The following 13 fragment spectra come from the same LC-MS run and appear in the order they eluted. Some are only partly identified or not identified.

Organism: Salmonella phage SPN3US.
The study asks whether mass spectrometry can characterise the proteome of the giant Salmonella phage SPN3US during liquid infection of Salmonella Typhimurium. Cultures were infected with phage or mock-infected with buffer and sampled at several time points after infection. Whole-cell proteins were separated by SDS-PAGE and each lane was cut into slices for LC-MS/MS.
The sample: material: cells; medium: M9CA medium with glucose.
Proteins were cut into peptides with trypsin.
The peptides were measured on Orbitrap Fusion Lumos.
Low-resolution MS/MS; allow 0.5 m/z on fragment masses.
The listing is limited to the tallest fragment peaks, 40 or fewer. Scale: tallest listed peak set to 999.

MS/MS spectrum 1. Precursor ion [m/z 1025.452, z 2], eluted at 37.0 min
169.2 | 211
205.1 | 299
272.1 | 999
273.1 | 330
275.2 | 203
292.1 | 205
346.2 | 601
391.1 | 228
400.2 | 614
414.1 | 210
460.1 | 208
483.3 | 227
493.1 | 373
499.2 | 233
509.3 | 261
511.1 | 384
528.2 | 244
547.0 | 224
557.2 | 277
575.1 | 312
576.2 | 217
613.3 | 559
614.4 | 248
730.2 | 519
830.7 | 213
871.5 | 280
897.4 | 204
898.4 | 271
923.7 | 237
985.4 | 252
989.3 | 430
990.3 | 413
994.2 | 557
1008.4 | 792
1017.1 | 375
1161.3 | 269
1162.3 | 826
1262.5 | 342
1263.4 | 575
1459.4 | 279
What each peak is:
mz,ion
205.1,b2
272.1,y2
391.1,b4
400.2,y3
460.1,b5-18
499.2,y4
575.1,b6-17
613.3,y5
614.4,y5 M+1
730.2,y13^2+
830.7,y15^2+
871.5,y7-17 or b9-18
923.7,y17^2+
989.3,y8
1161.3,y10
1162.3,b12
1262.5,y11
Leading candidate: GM[+15.9949]GESNPVTGN[+0.9840]TC[+57.0215]DNVKPR
Confidence: moderate
Runners-up: GM[+15.9949]GESNPVTGNTC[+57.0215]DN[+0.9840]VKPR (very weak)
Positional isomers that this scan does not fully resolve.

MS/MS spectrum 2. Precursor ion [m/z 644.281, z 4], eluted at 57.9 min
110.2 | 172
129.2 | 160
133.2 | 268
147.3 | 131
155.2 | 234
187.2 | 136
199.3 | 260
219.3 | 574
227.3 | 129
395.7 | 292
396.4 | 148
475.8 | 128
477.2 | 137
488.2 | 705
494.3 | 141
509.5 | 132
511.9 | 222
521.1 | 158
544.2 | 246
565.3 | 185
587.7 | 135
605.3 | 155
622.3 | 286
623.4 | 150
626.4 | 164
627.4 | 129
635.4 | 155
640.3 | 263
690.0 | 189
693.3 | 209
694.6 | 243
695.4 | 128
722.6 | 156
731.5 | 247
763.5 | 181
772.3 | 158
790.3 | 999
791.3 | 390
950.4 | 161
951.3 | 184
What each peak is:
mz,ion
110.2,imm. H
147.3,y1
219.3,a2
395.7,y6^2+
475.8,y7^2+
477.2,y3-17
494.3,y3
509.5,b13^3+
544.2,b9^2+
605.3,y4-17
622.3,y4
623.4,y4 M+1
693.3,y5
763.5,b13^2+
772.3,y6-18
790.3,y6
791.3,y6 M+1
950.4,y7
951.3,y15^2+
Leading candidate: M[+15.9949]VDALQFHEEHGDVC[+57.0215]PAQW[+31.9898]EK
Confidence: weak
Runners-up: none in contention

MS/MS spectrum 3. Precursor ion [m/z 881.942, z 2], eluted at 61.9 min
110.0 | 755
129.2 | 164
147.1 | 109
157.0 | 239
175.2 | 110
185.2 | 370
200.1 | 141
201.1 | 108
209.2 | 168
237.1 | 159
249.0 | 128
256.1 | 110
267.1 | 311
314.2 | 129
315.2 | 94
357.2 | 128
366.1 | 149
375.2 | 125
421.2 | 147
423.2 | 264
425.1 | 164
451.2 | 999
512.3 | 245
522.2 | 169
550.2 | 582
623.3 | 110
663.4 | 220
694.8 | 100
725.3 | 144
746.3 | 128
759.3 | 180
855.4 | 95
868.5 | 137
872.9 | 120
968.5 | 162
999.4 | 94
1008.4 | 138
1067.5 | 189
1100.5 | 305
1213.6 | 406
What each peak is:
mz,ion
110.0,imm. H
147.1,y1
157.0,a2
185.2,b2
314.2,b3
357.2,y3-18
375.2,y3
423.2,a4
451.2,b4
512.3,y4
522.2,a5
550.2,b5
623.3,y5-18
663.4,b6
694.8,b12^2+
725.3,y12^2+
746.3,b7-18
759.3,b13^2+
868.5,y7
872.9,p-18^2+
999.4,y8
1008.4,b9
1100.5,y9
1213.6,y10
Leading candidate: [+26.0157]-SAEHVLTMLNEHEVK
Confidence: strong
Runners-up: none in contention
Bonds covered: 12 of 14

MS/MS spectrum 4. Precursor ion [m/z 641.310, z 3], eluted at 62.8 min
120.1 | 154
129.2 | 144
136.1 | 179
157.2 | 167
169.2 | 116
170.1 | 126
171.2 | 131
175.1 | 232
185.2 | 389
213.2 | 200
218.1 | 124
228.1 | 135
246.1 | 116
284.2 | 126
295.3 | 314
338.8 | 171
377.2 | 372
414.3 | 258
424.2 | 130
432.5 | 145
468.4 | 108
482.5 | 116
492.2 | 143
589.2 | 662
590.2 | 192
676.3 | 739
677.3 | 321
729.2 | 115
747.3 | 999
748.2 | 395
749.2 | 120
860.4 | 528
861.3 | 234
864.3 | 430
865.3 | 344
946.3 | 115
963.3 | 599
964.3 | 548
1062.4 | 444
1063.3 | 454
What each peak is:
mz,ion
120.1,imm. F
171.2,b1
175.1,y1
228.1,b2
295.3,y5^2+
338.8,y6^2+
377.2,y3
432.5,b7^2+
482.5,b8^2+
492.2,y4
589.2,y5
590.2,y5 M+1
676.3,y6
677.3,y6 M+1
729.2,y7-18
747.3,y7
748.2,y7 M+1
860.4,y8
861.3,y8 M+1
864.3,b7
946.3,b8-17
963.3,b8
1062.4,b9
Leading candidate: [+42.0106]-KGEMNFDVVIASPDAMR
Confidence: weak
Runners-up: none in contention

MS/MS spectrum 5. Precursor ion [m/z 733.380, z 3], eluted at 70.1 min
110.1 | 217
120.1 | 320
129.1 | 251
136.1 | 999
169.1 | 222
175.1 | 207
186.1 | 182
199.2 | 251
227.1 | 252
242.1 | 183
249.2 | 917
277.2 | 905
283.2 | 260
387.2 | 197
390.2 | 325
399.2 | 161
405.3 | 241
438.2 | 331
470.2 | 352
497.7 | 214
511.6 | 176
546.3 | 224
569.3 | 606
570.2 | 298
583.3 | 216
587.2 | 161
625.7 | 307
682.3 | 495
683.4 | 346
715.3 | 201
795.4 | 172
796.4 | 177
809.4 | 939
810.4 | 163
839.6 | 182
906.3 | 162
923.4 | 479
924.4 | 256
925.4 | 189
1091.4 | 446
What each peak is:
mz,ion
120.1,imm. F
129.1,y1-18
136.1,imm. Y
249.2,a2
277.2,b2
390.2,b3
405.3,y6^2+
470.2,y3
497.7,y8^2+ or b8^2+
546.3,y9^2+
583.3,y4
809.4,y6
810.4,y6 M+1
839.6,y14-18^2+
906.3,y7-17 or b7
923.4,y7
924.4,y7 M+1
1091.4,y9
Leading candidate: YLLLQQFSNPANPEIH[+57.0215]EK
Confidence: weak
Runners-up: YLLLQQFSNPANPEIHE[+57.0215]K (very weak); YLLLQQFSNPANPEIHEK[+57.0215] (very weak)
Positional isomers that this scan does not fully resolve.

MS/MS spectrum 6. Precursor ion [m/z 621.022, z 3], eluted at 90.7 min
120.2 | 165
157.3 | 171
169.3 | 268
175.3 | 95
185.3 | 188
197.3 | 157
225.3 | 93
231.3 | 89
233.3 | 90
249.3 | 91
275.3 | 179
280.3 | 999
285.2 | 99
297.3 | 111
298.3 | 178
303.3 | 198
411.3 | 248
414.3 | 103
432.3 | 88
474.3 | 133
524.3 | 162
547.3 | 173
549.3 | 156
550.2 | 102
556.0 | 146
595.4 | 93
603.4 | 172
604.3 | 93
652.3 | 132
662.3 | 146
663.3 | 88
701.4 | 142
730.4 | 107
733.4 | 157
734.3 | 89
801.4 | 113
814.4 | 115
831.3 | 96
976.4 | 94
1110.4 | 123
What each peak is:
mz,ion
298.3,b6^2+
411.3,b4
474.3,y4
524.3,b5 or b11^2+
556.0,y10^2+
595.4,b6
652.3,b7
701.4,y6
733.4,b8-18
734.3,b8-18 M+1
814.4,y7
Leading candidate: [+26.0157]-VVADIAGVPAQINIAEVR
Confidence: strong
Runners-up: none in contention
Bonds covered: 7 of 17

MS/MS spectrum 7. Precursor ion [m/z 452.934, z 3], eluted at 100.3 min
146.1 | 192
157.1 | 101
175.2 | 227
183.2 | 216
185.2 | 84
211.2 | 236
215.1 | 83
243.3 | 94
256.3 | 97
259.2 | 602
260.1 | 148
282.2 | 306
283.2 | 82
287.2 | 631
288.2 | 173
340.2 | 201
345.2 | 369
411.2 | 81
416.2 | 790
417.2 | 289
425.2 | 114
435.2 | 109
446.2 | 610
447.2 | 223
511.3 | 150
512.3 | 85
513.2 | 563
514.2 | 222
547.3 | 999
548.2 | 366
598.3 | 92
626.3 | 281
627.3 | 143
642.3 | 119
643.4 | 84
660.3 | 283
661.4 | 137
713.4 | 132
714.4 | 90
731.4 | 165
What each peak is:
mz,ion
157.1,y1-18
175.2,y1
259.2,a2
287.2,b2
288.2,y2
340.2,b6-18^2+
345.2,y3
416.2,b3
417.2,b3 M+1
446.2,y4
447.2,y4 M+1
513.2,b4
514.2,b4 M+1
547.3,y5
548.2,y5 M+1
598.3,a5
626.3,b5
627.3,b5 M+1
660.3,y6
661.4,y6 M+1
713.4,y7-18
731.4,y7
Leading candidate: [+26.0157]-IFEPLALTTGIR
Confidence: strong
Runners-up: none in contention
Bonds covered: 10 of 11

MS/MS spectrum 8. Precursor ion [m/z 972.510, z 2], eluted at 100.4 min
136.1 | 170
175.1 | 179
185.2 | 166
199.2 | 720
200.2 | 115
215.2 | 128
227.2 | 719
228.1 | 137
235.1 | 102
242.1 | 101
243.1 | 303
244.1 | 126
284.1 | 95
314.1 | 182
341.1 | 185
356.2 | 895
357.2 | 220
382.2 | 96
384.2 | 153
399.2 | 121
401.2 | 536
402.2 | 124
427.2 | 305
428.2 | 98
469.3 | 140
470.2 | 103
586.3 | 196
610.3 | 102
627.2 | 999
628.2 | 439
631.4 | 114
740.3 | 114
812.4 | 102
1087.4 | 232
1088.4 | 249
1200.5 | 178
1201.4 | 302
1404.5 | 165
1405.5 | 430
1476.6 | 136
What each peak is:
mz,ion
136.1,imm. Y
175.1,y1
199.2,a2
227.2,b2
356.2,b3
357.2,b3 M+1
384.2,y3-17
401.2,y3
402.2,y3 M+1
469.3,b4
610.3,y5-17
627.2,y5
628.2,y5 M+1
740.3,y6
1087.4,y9
1200.5,y10
Leading candidate: IIELAGFLD[-18.0106]SYIPEPER
Confidence: moderate
Runners-up: IIELAGFLDS[-18.0106]YIPEPER (very weak)
Positional isomers that this scan does not fully resolve.

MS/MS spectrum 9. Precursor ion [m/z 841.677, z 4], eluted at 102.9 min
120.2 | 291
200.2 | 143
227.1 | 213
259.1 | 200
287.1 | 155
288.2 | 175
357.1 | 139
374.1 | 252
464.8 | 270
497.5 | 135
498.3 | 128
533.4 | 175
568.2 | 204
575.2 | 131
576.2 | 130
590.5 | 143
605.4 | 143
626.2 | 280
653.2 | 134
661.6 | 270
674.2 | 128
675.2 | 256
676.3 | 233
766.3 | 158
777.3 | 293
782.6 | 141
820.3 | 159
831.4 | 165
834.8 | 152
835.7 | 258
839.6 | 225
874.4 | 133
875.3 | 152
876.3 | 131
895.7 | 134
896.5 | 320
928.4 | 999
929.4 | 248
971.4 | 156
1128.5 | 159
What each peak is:
mz,ion
120.2,imm. F
464.8,y8^2+
626.2,b11^2+
661.6,b12^2+
766.3,b6
831.4,y7
896.5,b16^2+
928.4,y8
929.4,y8 M+1
1128.5,y10
Leading candidate: HHQTYVNN[+0.9840]ANAALENLPEFASLPVEELITK
Confidence: very weak
Runners-up: HHQTYVNNAN[+0.9840]AALENLPEFASLPVEELITK (very weak); HHQTYVN[+0.9840]NANAALENLPEFASLPVEELITK (very weak); HHQ[+0.9840]TYVNNANAALENLPEFASLPVEELITK (very weak)
Positional isomers that this scan does not fully resolve.

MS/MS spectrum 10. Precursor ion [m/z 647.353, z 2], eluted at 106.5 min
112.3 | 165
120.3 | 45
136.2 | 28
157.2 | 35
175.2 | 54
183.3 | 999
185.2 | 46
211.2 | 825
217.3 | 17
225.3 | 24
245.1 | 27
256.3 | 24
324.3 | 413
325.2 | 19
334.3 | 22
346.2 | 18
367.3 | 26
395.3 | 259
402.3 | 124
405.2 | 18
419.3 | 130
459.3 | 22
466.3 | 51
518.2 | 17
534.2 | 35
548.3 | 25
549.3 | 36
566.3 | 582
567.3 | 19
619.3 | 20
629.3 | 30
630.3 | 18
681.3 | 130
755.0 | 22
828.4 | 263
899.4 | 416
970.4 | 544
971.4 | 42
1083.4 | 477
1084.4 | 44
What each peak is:
mz,ion
120.3,imm. F
157.2,y1-18
175.2,y1
183.3,a2
211.2,b2
324.3,b3
367.3,a4
395.3,b4
402.3,y3-17
419.3,y3
466.3,b5
548.3,y4-18
549.3,y4-17
566.3,y4
567.3,y4 M+1
681.3,y5
828.4,y6
899.4,y7
970.4,y8
971.4,y8 M+1
1083.4,y9
1084.4,y9 M+1
Leading candidate: [+26.0157]-ALLAAFDFPFR
Confidence: strong
Runners-up: none in contention
Bonds covered: 8 of 10

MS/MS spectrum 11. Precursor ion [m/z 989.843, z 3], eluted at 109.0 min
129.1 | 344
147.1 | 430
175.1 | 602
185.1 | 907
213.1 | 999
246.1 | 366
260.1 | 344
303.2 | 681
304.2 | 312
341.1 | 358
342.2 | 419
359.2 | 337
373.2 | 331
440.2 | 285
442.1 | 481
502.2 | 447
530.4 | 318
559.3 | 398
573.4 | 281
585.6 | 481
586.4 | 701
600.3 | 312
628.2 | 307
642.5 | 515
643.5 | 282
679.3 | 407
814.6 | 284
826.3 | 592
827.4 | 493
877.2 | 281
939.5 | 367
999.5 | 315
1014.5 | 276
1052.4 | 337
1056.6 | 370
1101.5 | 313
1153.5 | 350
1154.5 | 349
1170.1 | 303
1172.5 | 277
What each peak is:
mz,ion
129.1,y1-18
147.1,y1
185.1,a2
213.1,b2
260.1,y2
373.2,y3
442.1,b4
502.2,y4
573.4,y5
585.6,b10^2+
642.5,b11^2+
814.6,y7
1014.5,a9
Leading candidate: [+26.0157]-SVNDVKEDEQILDIGDASAQQLAEILK
Confidence: very weak
Runners-up: none in contention

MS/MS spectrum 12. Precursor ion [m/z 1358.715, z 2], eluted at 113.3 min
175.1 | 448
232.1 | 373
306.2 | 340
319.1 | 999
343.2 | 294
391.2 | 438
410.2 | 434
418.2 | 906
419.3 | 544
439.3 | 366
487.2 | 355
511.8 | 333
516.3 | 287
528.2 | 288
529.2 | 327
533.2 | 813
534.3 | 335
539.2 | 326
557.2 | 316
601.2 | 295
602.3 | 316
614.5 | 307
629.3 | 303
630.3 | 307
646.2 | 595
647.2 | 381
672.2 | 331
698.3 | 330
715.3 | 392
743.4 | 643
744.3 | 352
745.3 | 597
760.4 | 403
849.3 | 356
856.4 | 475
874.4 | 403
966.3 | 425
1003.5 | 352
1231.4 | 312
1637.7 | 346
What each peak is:
mz,ion
175.1,y1
232.1,y2
319.1,y3
391.2,a4
418.2,y4
516.3,y5-17
533.2,y5
534.3,y5 M+1
629.3,b6-17 or y6-17
646.2,y6 or b6
743.4,b7-17
744.3,b7-17 M+1
745.3,y7
760.4,b7
856.4,b8-17 or y8-18
874.4,y8
1003.5,y9
1231.4,y11
Leading candidate: LTGFLNNITLGELVNNQ[+0.9840]EVLDVSGR
Confidence: weak
Runners-up: LTGFLNNITLGELVN[+0.9840]NQEVLDVSGR (very weak); LTGFLNNITLGELVNN[+0.9840]QEVLDVSGR (very weak); LTGFLN[+0.9840]NITLGELVNNQEVLDVSGR (very weak)
Positional isomers that this scan does not fully resolve.

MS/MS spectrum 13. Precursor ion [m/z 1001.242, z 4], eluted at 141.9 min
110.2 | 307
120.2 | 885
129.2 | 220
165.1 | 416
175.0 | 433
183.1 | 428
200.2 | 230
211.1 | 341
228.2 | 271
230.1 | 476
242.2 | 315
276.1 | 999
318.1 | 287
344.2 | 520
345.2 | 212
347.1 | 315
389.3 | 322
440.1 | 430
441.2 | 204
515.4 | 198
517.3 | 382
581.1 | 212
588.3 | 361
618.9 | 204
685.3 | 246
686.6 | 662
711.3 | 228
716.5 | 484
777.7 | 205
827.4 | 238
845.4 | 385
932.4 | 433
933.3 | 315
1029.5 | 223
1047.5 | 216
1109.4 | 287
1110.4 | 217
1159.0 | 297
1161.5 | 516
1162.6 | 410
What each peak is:
mz,ion
110.2,imm. H
120.2,imm. F
175.0,y1
276.1,y2 or b2
347.1,b3
389.3,y3
517.3,y4
581.1,y10^2+
588.3,y5
618.9,b11^2+
686.6,y12^2+
716.5,y6
827.4,y7-18
845.4,y7
932.4,y8
933.3,y8 M+1
1029.5,y9-18
1047.5,y9
1109.4,b19^2+
1161.5,y10
1162.6,y10 M+1
Leading candidate: FQAANLQVHNIYAEYVHFADLN[+0.9840]APLNDSEQAQLTR
Confidence: very weak
Runners-up: FQAANLQVHNIYAEYVHFADLNAPLNDSEQAQLTR with an M+1 precursor (very weak); FQAANLQVHN[+0.9840]IYAEYVHFADLNAPLNDSEQAQLTR (very weak); FQAANLQVHNIYAEYVHFADLNAPLN[+0.9840]DSEQAQLTR (very weak)